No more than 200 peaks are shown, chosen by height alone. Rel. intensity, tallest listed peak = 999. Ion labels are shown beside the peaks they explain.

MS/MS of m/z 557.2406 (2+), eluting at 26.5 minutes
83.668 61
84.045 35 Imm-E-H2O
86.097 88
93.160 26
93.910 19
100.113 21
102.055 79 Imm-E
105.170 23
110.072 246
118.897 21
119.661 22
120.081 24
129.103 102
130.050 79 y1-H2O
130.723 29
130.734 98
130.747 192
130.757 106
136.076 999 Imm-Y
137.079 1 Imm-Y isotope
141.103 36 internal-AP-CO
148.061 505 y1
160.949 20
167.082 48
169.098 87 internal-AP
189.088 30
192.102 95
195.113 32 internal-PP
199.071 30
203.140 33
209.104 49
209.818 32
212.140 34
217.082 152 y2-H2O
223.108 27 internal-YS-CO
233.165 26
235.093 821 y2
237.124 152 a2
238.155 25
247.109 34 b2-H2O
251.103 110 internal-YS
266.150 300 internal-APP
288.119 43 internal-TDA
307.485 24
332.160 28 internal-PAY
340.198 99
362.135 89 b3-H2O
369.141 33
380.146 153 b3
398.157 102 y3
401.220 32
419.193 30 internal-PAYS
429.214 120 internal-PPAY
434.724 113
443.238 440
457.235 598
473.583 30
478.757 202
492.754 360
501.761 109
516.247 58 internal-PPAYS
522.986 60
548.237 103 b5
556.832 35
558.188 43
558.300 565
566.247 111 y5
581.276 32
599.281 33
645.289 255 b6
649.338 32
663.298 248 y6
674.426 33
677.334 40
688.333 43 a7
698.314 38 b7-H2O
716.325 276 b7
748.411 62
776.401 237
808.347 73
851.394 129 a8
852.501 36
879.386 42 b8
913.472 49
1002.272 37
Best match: YTDAPPAYSE (0.99)
Mods: none | Elemental formula: C50H68N10O19 | Theoretical neutral mass: 1112.4662 Da | Bond coverage: 7 of 9 | Residues the ladder does not order: Y1-D3

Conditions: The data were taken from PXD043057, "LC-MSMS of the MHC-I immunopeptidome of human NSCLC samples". In terms of species, the sample is from Homo sapiens. The peptides under study were measured in the absence of a protease digestion step. The data come from orbitrap.